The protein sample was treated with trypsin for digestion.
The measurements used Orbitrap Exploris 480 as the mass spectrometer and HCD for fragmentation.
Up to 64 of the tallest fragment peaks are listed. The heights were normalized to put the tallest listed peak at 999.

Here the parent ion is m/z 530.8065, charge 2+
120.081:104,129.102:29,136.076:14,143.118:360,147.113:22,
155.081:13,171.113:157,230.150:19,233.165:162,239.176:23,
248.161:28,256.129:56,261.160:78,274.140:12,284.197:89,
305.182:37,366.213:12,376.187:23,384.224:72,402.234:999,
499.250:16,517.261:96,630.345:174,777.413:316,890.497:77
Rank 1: GIIFIDPGTK (very strong)
PTMs: none
Calculated mass: 1059.5964 Da
Precursor error: +1.9 ppm
Matched intensity: 98%
Order taken from the database: G1-I2
Fragment ions:
ion	m/z
Imm-F	120.081
y1-H2O	129.102
a2	143.118
y1	147.113
int. PG	155.081
b2	171.113
y2-H2O	230.150
int. IF-CO	233.165
y2	248.161
int. PGT	256.129
int. IF	261.160
b3	284.197
y3	305.182
int. FID	376.187
y4-H2O	384.224
y4	402.234
y5-H2O	499.250
y5	517.261
y6	630.345
y7	777.413
y8	890.497